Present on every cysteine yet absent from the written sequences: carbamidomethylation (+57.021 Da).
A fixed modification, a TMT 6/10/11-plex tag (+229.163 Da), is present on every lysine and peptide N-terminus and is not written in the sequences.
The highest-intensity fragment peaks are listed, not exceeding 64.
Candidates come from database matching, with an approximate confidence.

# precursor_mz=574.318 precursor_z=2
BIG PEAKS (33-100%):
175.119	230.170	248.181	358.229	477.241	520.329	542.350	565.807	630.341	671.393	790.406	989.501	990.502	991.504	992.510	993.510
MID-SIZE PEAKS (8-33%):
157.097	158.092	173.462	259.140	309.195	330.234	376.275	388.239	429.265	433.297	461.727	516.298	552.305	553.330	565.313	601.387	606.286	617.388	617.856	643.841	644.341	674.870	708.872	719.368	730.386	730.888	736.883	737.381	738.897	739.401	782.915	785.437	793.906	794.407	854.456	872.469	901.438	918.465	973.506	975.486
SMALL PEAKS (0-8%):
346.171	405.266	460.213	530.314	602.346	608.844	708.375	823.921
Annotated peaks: 158.092 y1-NH3; 175.119 y1; 230.170 cleaved tag; 259.140 y2-NH3; 330.234 a1; 346.171 y3-NH3; 358.229 b1; 429.265 b2; 460.213 y4-NH3; 477.241 y4; 542.350 b3; 565.313 prec-H2O²⁺; 565.807 prec-NH3²⁺; 606.286 y5; 671.393 b4; 719.368 y6; 785.437 b5; 790.406 y7; 854.456 b6-H2O; 872.469 b6; 973.506 b7
Putative peptide: QALENSTR, near certain
Modifications: only the fixed ones; Molecular formula: C44[13C]4H83N14[15N]O17; Monoisotopic mass: 1146.6196 Da; Matched intensity: 36%; Bonds covered: 7 of 7; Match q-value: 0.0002; Protein match: Calmin (CLMN, Q96JQ2); Protein positions: 237-244; Species: Homo sapiens; Residues whose order the peaks leave open: none

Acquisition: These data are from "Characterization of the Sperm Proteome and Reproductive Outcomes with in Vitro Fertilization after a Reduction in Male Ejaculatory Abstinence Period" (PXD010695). Sample origin: Homo sapiens. Sample conditions: material: sperm from semen; clinical group: normal. Proteolytic enzyme: trypsin. Instrument used: Orbitrap Fusion. Fragmentation used: HCD.